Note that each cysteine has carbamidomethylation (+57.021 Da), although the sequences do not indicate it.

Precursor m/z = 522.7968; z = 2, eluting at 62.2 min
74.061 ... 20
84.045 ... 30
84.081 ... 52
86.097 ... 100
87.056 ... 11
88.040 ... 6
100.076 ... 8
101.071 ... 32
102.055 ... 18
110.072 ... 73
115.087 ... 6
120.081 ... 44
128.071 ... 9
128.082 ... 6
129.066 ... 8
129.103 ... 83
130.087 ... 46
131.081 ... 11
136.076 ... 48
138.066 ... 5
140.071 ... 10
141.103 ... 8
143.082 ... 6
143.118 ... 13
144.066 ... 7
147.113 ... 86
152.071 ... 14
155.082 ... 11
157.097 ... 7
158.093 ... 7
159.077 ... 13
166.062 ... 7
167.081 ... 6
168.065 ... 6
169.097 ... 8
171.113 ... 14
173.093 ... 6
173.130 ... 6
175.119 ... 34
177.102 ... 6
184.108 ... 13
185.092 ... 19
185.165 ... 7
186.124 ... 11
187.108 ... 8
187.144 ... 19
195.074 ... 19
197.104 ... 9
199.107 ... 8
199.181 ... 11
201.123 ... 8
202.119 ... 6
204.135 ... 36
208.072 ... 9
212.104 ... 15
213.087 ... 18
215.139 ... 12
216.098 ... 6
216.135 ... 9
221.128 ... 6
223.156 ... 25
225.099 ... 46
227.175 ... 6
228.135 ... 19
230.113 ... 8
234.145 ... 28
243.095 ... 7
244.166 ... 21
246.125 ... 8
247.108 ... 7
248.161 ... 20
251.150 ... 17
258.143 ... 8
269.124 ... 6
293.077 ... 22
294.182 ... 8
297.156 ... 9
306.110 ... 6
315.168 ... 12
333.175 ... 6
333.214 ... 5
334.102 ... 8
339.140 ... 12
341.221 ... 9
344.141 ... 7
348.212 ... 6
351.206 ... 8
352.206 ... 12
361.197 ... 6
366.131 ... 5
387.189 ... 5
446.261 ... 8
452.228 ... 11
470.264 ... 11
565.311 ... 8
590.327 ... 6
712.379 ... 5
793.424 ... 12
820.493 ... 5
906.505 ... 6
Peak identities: 147.113 y1; 234.145 y2; 333.214 y3; 820.493 y7; 225.099 b2; 339.140 b3; 452.228 b4; 565.311 b5; 712.379 b6; 129.103 y1-H2O; 130.087 y1-NH3; 216.135 y2-H2O; 197.104 a2; 341.221 NLL internal; 84.081 Imm-K-NH3; 86.097 Imm-L/I; 87.056 Imm-N; 110.072 Imm-H; 120.081 Imm-F
Best hit: SHNLLFVSK, almost certain, 99%
Formula: C48H77N13O13 | Calculated mass: 1043.5764 Da | Precursor error: +2.6 ppm | Bonds covered: 7 of 8 | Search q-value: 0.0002 | Source protein: Protein disulfide-isomerase 2 (pdi-2, Q17770) | Residues whose order the peaks leave open: S1-H2

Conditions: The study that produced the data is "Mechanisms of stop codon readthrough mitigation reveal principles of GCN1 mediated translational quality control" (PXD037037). Species listed for the study: Caenorhabditis elegans and Homo sapiens. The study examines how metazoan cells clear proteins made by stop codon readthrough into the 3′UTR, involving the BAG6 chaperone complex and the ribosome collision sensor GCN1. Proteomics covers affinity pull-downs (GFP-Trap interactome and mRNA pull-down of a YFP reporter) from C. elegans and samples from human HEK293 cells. Digestion: trypsin. MS instrument: Q Exactive HF | fragmentation: HCD.